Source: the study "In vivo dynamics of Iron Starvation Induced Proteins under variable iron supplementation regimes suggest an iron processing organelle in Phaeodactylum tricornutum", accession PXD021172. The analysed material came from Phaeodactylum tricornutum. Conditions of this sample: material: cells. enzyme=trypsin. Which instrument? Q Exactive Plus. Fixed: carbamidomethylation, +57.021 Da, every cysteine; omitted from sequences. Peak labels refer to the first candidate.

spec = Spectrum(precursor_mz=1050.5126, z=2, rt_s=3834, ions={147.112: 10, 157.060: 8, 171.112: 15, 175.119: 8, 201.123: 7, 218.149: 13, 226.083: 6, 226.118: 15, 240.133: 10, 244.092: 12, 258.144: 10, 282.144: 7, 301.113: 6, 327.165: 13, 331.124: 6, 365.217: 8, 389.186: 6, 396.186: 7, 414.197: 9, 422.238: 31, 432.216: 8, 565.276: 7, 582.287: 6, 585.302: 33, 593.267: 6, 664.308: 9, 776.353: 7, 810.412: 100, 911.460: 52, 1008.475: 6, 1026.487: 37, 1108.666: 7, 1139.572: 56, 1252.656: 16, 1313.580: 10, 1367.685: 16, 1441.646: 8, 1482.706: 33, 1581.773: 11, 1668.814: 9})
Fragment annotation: 147.112 y1 | 171.112 b2 | 201.123 y2-NH3 | 218.149 y2 | 226.118 int. PQ | 240.133 b3-H2O | 258.144 b3 | 327.165 b4-H2O | 365.217 y3 | 414.197 b5-H2O | 422.238 y4 | 585.302 y5 | 593.267 int. PQYGF | 664.308 int. PQYGFA | 810.412 y7 | 911.460 y8 | 1008.475 y9-H2O | 1026.487 y9 | 1139.572 y10 | 1252.656 y11 | 1367.685 y12 | 1482.706 y13 | 1581.773 y14 | 1668.814 y15
Assignment: GLSSSSVDDILDTPQYGFAK (very strong, 99%)
Mods: none | Formula: C92H142N22O34 | Share of listed intensity explained: 82% | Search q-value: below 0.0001 | Taxon: Phaeodactylum tricornutum | Stretches of unproven order: G1-L2, P14-Q15